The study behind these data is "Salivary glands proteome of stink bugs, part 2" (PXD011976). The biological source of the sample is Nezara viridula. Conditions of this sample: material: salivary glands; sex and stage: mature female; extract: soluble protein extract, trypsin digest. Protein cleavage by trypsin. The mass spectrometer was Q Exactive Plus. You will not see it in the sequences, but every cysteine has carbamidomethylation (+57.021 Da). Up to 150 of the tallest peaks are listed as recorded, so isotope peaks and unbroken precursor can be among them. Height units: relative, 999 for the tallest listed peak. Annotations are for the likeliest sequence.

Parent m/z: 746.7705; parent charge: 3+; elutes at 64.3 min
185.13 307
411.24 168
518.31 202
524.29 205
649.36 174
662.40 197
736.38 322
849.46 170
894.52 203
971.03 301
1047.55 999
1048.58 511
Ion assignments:
m/z 518.31: y4
m/z 649.36: y5 +M
m/z 736.38: y6 +S
m/z 849.46: y7 +I
m/z 1047.55: y9 +PT
m/z 524.29: y9^2
m/z 971.03: y18^2
m/z 185.13: b2 +LA
Likeliest peptide: LALPPGTLLTITPTISMPFVR
Reliability: 90%
Next best: none in contention
PTMs: none
Error: +1.8 ppm
Explained intensity: 71%
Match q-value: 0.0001
Protein: Neuropeptide (NEZAVI_LOCUS3428, A0A9P0EF47)
Position in protein: 39-59
Protein's organism: Nezara viridula